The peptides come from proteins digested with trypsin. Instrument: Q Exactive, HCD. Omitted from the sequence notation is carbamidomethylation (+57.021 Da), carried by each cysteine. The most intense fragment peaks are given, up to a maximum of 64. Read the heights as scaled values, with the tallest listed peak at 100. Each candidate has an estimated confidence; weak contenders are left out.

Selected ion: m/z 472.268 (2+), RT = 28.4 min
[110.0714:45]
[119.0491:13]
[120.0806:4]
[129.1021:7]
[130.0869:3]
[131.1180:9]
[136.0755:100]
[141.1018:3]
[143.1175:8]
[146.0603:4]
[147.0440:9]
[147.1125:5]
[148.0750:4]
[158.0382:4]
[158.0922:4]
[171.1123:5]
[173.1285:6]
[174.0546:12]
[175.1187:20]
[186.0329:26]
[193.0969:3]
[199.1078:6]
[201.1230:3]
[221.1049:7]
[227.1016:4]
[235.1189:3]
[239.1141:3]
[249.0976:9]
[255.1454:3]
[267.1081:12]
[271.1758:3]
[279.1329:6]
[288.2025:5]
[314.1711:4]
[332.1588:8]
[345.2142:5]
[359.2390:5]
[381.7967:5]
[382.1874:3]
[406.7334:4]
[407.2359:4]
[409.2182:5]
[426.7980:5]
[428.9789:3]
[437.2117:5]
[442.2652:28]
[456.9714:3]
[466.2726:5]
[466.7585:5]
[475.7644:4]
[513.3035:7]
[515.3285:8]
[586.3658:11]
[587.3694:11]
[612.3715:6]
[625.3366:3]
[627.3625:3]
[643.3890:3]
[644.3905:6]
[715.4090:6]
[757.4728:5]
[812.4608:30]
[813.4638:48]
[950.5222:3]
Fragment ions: [(147.11, "y_1 +K"), (345.21, "y_3 +PT"), (442.27, "y_4 +P"), (513.30, "y_5 +A"), (612.37, "y_6 +V"), (332.16, "b_2 +LW[+31.9898]"), (129.10, "y_1-18"), (130.09, "y_1-17")]
ID: LW[+31.9898]VAPPTK
ID confidence: tentative
Measured neutral mass: 942.521 Da